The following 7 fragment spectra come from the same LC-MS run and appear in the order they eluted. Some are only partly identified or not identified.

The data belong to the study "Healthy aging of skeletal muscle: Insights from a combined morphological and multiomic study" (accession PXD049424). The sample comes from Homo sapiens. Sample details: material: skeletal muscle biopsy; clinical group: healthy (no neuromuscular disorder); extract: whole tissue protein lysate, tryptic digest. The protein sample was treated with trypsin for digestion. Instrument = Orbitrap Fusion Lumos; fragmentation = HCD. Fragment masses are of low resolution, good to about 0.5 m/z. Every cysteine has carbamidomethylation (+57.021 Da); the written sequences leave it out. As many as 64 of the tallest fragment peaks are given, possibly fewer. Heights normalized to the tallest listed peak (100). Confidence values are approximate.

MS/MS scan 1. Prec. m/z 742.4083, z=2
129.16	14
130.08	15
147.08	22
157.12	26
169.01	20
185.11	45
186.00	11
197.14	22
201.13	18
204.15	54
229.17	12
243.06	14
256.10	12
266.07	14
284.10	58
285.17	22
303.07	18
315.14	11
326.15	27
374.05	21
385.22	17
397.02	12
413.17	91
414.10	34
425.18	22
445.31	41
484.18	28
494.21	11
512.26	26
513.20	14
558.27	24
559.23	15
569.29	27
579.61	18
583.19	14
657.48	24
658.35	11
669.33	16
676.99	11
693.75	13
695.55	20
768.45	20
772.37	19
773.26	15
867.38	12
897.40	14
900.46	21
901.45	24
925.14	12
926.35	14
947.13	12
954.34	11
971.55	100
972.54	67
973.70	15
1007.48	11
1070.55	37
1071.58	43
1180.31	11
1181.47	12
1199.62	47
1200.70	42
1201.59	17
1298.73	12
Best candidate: SPVEVAQDVLAAVGK isolated at M+1
ID confidence: 80%
Other candidates: SPVEVAQ(+0.98)DVLAAVGK [10%]
Identified fragments for the first candidate:
129.16	14	y1-H2O
130.08	15	y1-NH3
147.08	22	y1
157.12	26	a2
169.01	20	?
185.11	45	b2
186.00	11	?
197.14	22	?
201.13	18	?
204.15	54	y2
229.17	12	?
243.06	14	?
256.10	12	a3
266.07	14	b3-H2O
284.10	58	b3
285.17	22	?
303.07	18	y3
315.14	11	?
326.15	27	?
374.05	21	?
385.22	17	a4
397.02	12	?
413.17	91	b4
414.10	34	b4 isotope
425.18	22	?
445.31	41	y5
484.18	28	a5
494.21	11	b5-H2O
512.26	26	b5
513.20	14	?
558.27	24	y6
559.23	15	?
569.29	27	?
579.61	18	?
583.19	14	b6
657.48	24	y7
658.35	11	y7 isotope
669.33	16	?
676.99	11	?
693.75	13	?
695.55	20	?
768.45	20	?
772.37	19	y8
773.26	15	?
867.38	12	?
897.40	14	a9
900.46	21	y9
901.45	24	?
925.14	12	?
926.35	14	?
947.13	12	?
954.34	11	?
971.55	100	y10
972.54	67	y10 isotope
973.70	15	?
1007.48	11	?
1070.55	37	y11
1071.58	43	?
1180.31	11	?
1181.47	12	?
1199.62	47	y12
1200.70	42	y12 isotope
1201.59	17	?
1298.73	12	y13

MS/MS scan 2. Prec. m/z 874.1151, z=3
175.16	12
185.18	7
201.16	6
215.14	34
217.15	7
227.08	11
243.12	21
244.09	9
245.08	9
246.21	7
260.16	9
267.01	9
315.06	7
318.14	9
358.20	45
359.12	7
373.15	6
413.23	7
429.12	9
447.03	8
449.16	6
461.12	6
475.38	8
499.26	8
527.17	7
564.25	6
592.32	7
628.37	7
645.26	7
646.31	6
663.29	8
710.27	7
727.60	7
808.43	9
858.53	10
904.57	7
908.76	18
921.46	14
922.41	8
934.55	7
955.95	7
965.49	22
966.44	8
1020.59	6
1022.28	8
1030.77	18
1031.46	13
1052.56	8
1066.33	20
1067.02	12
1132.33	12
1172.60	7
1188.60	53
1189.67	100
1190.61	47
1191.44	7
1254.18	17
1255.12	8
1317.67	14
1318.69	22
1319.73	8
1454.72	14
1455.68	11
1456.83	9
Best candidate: no reliable match

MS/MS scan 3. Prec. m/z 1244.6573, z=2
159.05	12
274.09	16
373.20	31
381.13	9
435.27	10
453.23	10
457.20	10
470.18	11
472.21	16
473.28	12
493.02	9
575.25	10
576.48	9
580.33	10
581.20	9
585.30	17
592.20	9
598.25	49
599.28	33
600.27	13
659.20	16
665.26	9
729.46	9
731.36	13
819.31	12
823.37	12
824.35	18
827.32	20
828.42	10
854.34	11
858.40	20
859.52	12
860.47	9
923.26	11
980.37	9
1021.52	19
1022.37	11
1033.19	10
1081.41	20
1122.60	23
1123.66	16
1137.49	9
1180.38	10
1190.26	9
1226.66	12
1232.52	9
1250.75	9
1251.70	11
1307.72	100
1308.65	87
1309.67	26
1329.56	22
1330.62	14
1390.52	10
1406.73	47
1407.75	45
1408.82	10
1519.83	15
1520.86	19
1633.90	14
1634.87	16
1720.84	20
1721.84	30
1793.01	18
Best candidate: GLYTCTASNLVGQTYSSVLVVVR isolated at M+1
ID confidence: 90%
Other candidates: GLYTCTASNLVGQ(+0.98)TYSSVLVVVR [5%]
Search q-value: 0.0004
Order taken from the database: G1-T4, C5-A7, S16-V18, V22-R23
Identified fragments for the first candidate:
159.05	12	?
274.09	16	y2
373.20	31	y3
381.13	9	?
435.27	10	b4
453.23	10	?
457.20	10	?
470.18	11	?
472.21	16	y4
473.28	12	?
493.02	9	?
575.25	10	?
576.48	9	?
580.33	10	?
581.20	9	?
585.30	17	y5
592.20	9	?
598.25	49	?
599.28	33	?
600.27	13	?
659.20	16	?
665.26	9	?
729.46	9	?
731.36	13	?
819.31	12	?
823.37	12	?
824.35	18	?
827.32	20	?
828.42	10	?
854.34	11	b8
858.40	20	y8
859.52	12	y8 isotope
860.47	9	?
923.26	11	?
980.37	9	?
1021.52	19	y9
1022.37	11	y9 isotope
1033.19	10	?
1081.41	20	b10
1122.60	23	y10
1123.66	16	y10 isotope
1137.49	9	?
1180.38	10	b11
1190.26	9	?
1226.66	12	?
1232.52	9	?
1250.75	9	y11
1251.70	11	?
1307.72	100	y12
1308.65	87	y12 isotope
1309.67	26	?
1329.56	22	?
1330.62	14	?
1390.52	10	?
1406.73	47	y13
1407.75	45	y13 isotope
1408.82	10	?
1519.83	15	y14
1520.86	19	?
1633.90	14	y15
1634.87	16	y15 isotope
1720.84	20	y16
1721.84	30	?
1793.01	18	?

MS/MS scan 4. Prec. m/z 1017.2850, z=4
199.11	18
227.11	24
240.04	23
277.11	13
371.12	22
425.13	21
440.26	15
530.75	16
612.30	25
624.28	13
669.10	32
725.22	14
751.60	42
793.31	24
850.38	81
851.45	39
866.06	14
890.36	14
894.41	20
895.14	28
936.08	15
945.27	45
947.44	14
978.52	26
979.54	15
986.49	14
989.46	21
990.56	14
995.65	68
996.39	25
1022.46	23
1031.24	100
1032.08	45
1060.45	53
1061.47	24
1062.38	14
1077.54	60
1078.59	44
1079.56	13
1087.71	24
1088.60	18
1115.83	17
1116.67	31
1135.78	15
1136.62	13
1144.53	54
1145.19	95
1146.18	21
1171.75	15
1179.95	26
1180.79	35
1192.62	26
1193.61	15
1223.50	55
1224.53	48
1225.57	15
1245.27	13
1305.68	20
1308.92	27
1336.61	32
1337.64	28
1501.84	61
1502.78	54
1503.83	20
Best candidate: LLYECNPVAYIIEQAGGLATTGTQPVLDVKPEAIHQR isolated at M+1
ID confidence: 85%
Other candidates: none
Order taken from the database: Y3-N6, E13-Q14, T23-Q24, P25-V26, P31-E32, H35-R37
Identified fragments:
199.11	18	a2
227.11	24	b2
240.04	23	?
277.11	13	y4++
371.12	22	?
425.13	21	?
440.26	15	y3
530.75	16	?
612.30	25	?
624.28	13	y5
669.10	32	?
725.22	14	?
751.60	42	y13++
793.31	24	b6
850.38	81	y7
851.45	39	y7 isotope
866.06	14	y15++
890.36	14	b7
894.41	20	y16++
895.14	28	?
936.08	15	?
945.27	45	?
947.44	14	?
978.52	26	y8
979.54	15	y8 isotope
986.49	14	y18-H2O++
989.46	21	b8
990.56	14	b8 isotope
995.65	68	y18++
996.39	25	?
1022.46	23	?
1031.24	100	y19++
1032.08	45	?
1060.45	53	b9
1061.47	24	b9 isotope
1062.38	14	?
1077.54	60	y9
1078.59	44	y9 isotope
1079.56	13	?
1087.71	24	y20++
1088.60	18	?
1115.83	17	?
1116.67	31	?
1135.78	15	y22-H2O++
1136.62	13	?
1144.53	54	y22++
1145.19	95	?
1146.18	21	?
1171.75	15	?
1179.95	26	y23++
1180.79	35	?
1192.62	26	y10
1193.61	15	y10 isotope
1223.50	55	b10
1224.53	48	b10 isotope
1225.57	15	?
1245.27	13	?
1305.68	20	y11
1308.92	27	y25++
1336.61	32	b11
1337.64	28	b11 isotope
1501.84	61	y13
1502.78	54	y13 isotope
1503.83	20	?

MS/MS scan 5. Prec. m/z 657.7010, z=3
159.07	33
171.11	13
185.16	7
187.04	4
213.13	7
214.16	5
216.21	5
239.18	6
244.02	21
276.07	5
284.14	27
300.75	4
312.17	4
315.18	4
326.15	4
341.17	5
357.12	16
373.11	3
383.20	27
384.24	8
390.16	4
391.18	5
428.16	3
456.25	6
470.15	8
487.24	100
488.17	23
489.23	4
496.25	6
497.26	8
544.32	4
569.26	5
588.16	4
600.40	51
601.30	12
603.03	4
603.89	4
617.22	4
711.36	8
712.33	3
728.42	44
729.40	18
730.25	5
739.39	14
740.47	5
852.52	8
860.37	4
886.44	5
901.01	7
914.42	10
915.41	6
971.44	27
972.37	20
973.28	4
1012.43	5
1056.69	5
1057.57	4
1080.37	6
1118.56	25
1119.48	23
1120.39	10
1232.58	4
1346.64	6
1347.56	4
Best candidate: AVIVIQDIFGWQLPNTR isolated at M+1
ID confidence: 85%
Other candidates: none
Order taken from the database: A1-V2, T16-R17
Identified fragments:
159.07	33	Imm-W
171.11	13	b2
185.16	7	?
187.04	4	?
213.13	7	?
214.16	5	?
216.21	5	?
239.18	6	?
244.02	21	y4++
276.07	5	y2
284.14	27	b3
300.75	4	y5++
312.17	4	?
315.18	4	?
326.15	4	?
341.17	5	?
357.12	16	?
373.11	3	?
383.20	27	b4
384.24	8	b4 isotope
390.16	4	y3
391.18	5	?
428.16	3	?
456.25	6	?
470.15	8	?
487.24	100	y4
488.17	23	y4 isotope
489.23	4	?
496.25	6	b5
497.26	8	?
544.32	4	?
569.26	5	?
588.16	4	?
600.40	51	y5
601.30	12	y5 isotope
603.03	4	?
603.89	4	?
617.22	4	?
711.36	8	y6-NH3
712.33	3	y6-NH3 isotope
728.42	44	y6
729.40	18	y6 isotope
730.25	5	?
739.39	14	b7
740.47	5	b7 isotope
852.52	8	b8
860.37	4	?
886.44	5	?
901.01	7	?
914.42	10	y7
915.41	6	y7 isotope
971.44	27	y8
972.37	20	y8 isotope
973.28	4	?
1012.43	5	?
1056.69	5	b10
1057.57	4	b10 isotope
1080.37	6	?
1118.56	25	y9
1119.48	23	?
1120.39	10	?
1232.58	4	?
1346.64	6	y11
1347.56	4	y11 isotope

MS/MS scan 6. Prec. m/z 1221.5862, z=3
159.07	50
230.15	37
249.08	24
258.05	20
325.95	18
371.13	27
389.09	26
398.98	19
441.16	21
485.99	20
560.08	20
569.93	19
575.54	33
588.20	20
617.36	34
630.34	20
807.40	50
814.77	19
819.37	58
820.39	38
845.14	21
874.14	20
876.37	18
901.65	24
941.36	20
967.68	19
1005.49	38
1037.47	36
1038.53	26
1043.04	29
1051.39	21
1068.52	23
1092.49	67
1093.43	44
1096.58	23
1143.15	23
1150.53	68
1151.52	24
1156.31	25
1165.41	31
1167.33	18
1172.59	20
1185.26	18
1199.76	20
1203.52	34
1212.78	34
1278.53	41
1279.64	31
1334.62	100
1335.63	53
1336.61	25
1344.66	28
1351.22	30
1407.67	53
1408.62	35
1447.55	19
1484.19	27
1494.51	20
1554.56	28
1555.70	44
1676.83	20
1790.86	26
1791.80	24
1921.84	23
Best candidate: IENISHLTELQEFWMNDNLLESWSDLDELK isolated at M+1
ID confidence: 85%
Other candidates: none
Order taken from the database: I1-L7, T8-E9, F13-W14, L20-E21, S24-D25, L26-D27, E28-K30
Identified fragments:
159.07	50	Imm-W
230.15	37	?
249.08	24	?
258.05	20	?
325.95	18	?
371.13	27	y3-H2O
389.09	26	y3
398.98	19	?
441.16	21	?
485.99	20	?
560.08	20	?
569.93	19	?
575.54	33	?
588.20	20	?
617.36	34	y5
630.34	20	?
807.40	50	b7
814.77	19	?
819.37	58	y7
820.39	38	y7 isotope
845.14	21	?
874.14	20	?
876.37	18	?
901.65	24	?
941.36	20	?
967.68	19	?
1005.49	38	y8
1037.47	36	b9
1038.53	26	b9 isotope
1043.04	29	?
1051.39	21	b17++
1068.52	23	?
1092.49	67	y9
1093.43	44	y9 isotope
1096.58	23	?
1143.15	23	?
1150.53	68	b10
1151.52	24	b10 isotope
1156.31	25	?
1165.41	31	?
1167.33	18	?
1172.59	20	?
1185.26	18	?
1199.76	20	?
1203.52	34	y10-H2O
1212.78	34	?
1278.53	41	b11
1279.64	31	b11 isotope
1334.62	100	y11
1335.63	53	y11 isotope
1336.61	25	?
1344.66	28	?
1351.22	30	?
1407.67	53	b12
1408.62	35	b12 isotope
1447.55	19	y12
1484.19	27	?
1494.51	20	?
1554.56	28	?
1555.70	44	?
1676.83	20	y14
1790.86	26	y15
1791.80	24	y15 isotope
1921.84	23	y16

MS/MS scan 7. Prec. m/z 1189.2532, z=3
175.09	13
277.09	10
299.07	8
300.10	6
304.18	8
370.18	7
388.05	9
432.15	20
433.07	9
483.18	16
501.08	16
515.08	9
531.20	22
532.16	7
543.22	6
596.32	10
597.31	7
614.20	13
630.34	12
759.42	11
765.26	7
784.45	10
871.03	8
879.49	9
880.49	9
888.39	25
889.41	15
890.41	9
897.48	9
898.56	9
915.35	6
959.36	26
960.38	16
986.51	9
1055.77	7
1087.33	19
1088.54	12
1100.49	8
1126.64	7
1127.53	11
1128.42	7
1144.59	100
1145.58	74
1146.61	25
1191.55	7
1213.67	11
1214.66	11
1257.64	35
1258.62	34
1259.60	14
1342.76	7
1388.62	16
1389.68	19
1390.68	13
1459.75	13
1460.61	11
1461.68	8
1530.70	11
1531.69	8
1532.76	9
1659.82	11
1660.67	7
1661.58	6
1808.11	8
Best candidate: ASGATILSTLANLEGEETFEAAMLGQAEEVVQER isolated at M+1
ID confidence: 90%
Other candidates: none
Order taken from the database: A1-T5, S8-L10, G15-F19
Identified fragments:
175.09	13	y1
277.09	10	?
299.07	8	?
300.10	6	?
304.18	8	y2
370.18	7	b5-H2O
388.05	9	b5
432.15	20	y3
433.07	9	?
483.18	16	b6-H2O
501.08	16	b6
515.08	9	?
531.20	22	y4
532.16	7	y4 isotope
543.22	6	?
596.32	10	b7-H2O
597.31	7	?
614.20	13	b7
630.34	12	y5
759.42	11	y6
765.26	7	?
784.45	10	b9-H2O
871.03	8	b18-H2O++
879.49	9	?
880.49	9	?
888.39	25	y7
889.41	15	y7 isotope
890.41	9	?
897.48	9	b10-H2O
898.56	9	?
915.35	6	b10
959.36	26	y8
960.38	16	y8 isotope
986.51	9	b11
1055.77	7	?
1087.33	19	y9
1088.54	12	?
1100.49	8	b12
1126.64	7	y10-H2O
1127.53	11	y10-NH3
1128.42	7	y10-NH3 isotope
1144.59	100	y10
1145.58	74	y10 isotope
1146.61	25	?
1191.55	7	?
1213.67	11	b13
1214.66	11	?
1257.64	35	y11
1258.62	34	y11 isotope
1259.60	14	?
1342.76	7	b14
1388.62	16	y12
1389.68	19	?
1390.68	13	?
1459.75	13	y13
1460.61	11	y13 isotope
1461.68	8	?
1530.70	11	y14
1531.69	8	y14 isotope
1532.76	9	y28++
1659.82	11	y15
1660.67	7	y15 isotope
1661.58	6	?
1808.11	8	?